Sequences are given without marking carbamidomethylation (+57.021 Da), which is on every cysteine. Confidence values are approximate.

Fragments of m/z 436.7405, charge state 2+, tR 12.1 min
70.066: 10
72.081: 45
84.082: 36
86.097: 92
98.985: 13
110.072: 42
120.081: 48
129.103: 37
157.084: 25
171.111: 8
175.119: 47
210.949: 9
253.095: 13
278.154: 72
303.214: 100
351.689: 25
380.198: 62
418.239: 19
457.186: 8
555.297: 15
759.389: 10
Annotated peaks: 84.08 (Imm-K-NH3) | 86.10 (Imm-L/I) | 110.07 (Imm-H) | 120.08 (Imm-F) | 171.11 (b2) | 175.12 (y1) | 253.10 (internal-HD) | 278.15 (y4^2) | 303.21 (y2) | 351.69 (y5^2) | 380.20 (y6^2) | 418.24 (y3) | 457.19 (internal-GFHD) | 555.30 (y4) | 759.39 (y6)
Candidate sequences:
#1 IGFHDKR 0.99
Modifications: none
Calculated monoisotopic mass: 871.4664 Da
Intensity explained: 81%
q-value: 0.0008
Source protein: EF-hand domain-containing protein (DPMN_027016, A0A9D4LSB1)

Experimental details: Origin (species): Dreissena polymorpha. Protein digestion was performed with trypsin. The experiment used Q Exactive HF as its mass spectrometer.